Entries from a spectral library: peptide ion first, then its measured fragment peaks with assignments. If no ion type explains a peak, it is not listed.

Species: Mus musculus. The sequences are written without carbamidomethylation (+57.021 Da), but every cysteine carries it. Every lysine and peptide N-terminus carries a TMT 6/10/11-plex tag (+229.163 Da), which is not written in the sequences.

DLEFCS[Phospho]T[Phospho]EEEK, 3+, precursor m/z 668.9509
{120.081, 325} imm(F); {133.044, 103} imm(C(cam)); {230.171, 232} cleaved tag; {244.158, 20} y2-H2O++; {345.198, 159} b1; {376.277, 415} y1; {430.288, 67} a2; {458.283, 235} b2;
{487.310, 86} y2-H2O; {505.321, 387} y2; {559.331, 154} a3; {587.327, 1000} b3; {616.353, 101} y3-H2O; {634.364, 283} y3; {706.401, 172} a4; {716.385, 23} b4-H2O;
{734.396, 401} b4; {745.397, 100} y4-H2O; {763.407, 74} y4; {846.446, 20} y5-H3PO4; {866.428, 39} a5; {894.427, 39} b5; {963.449, 22} b6-H3PO4
How sure: 0.99